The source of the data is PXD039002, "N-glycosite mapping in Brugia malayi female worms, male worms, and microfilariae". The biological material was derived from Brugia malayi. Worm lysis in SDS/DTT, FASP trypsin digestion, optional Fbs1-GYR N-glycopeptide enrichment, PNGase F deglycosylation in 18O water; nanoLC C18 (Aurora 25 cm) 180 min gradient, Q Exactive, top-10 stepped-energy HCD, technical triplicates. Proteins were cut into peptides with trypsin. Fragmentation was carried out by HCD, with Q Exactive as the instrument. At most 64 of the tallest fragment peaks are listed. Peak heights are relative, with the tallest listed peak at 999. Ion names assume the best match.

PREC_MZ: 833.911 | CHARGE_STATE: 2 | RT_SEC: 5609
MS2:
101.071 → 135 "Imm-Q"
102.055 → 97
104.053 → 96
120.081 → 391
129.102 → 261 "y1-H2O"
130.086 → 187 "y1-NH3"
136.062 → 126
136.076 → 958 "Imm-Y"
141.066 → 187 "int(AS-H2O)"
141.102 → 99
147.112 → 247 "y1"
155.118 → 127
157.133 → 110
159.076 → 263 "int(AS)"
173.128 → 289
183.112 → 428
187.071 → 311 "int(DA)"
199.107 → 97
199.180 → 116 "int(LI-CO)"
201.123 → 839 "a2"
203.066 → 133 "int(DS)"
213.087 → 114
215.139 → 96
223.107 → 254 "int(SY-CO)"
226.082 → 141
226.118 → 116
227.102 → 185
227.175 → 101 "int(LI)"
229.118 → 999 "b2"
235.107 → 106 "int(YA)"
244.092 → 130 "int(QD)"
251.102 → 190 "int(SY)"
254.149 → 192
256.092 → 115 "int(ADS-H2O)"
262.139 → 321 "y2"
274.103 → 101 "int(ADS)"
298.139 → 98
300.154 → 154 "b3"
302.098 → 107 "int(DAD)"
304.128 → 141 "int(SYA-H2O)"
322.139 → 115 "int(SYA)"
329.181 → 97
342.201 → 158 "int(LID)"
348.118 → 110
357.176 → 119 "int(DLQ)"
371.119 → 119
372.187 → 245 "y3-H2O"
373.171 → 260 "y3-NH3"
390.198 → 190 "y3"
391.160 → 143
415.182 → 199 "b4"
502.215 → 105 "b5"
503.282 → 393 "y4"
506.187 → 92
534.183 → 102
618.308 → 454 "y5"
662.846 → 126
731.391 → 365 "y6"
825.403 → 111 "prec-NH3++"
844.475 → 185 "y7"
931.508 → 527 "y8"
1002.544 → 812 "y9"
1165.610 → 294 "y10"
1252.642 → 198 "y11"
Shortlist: {"LDADSYASLIDLQDK": "firm, 99%"}
Modifications: none
Matched intensity: 76%
Bonds covered: 13 of 14
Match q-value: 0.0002
Protein's organism: Brugia malayi
Observed mass: 1665.807 Da